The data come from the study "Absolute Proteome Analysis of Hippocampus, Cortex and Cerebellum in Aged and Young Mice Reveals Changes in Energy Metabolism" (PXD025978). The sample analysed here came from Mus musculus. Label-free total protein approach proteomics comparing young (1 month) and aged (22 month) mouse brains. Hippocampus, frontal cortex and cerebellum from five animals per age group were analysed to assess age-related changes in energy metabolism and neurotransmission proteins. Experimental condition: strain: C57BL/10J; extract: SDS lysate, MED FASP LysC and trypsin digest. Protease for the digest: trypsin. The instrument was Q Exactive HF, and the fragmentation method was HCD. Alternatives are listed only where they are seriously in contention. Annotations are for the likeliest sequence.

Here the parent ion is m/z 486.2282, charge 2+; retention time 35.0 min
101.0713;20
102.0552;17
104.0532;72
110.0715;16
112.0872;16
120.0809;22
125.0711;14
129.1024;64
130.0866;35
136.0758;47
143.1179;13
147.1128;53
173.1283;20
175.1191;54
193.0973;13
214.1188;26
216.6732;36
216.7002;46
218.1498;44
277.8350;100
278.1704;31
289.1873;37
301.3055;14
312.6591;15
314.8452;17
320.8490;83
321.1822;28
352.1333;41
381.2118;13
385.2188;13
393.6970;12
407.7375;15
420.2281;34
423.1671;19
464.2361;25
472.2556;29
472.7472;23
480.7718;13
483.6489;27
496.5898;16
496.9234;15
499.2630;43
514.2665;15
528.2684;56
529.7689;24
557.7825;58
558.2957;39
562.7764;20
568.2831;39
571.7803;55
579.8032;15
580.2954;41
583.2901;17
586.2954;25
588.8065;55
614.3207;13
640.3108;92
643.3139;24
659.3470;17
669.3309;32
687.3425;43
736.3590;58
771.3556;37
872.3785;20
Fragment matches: imm F (120.0809), y1-H2O (129.1024), y1-NH3 (130.0866), imm Y (136.0758), y1 (147.1128), b2 (214.1188), y2 (218.1498), y3 (381.2118), y5 (643.3139), y7 (872.3785)
First choice: VNDDFYAK (90%)
Mods: none
Calculated mass: 970.4396 Da
Explained intensity: 17%
Bonds covered: 6 of 7
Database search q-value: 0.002
From protein: Protein shisa-9 (Shisa9, Q9CZN4)
Residues: 302-309
Protein's organism: Mus musculus
Neutral mass: 970.442 Da
Order not shown by the fragments: D4-F5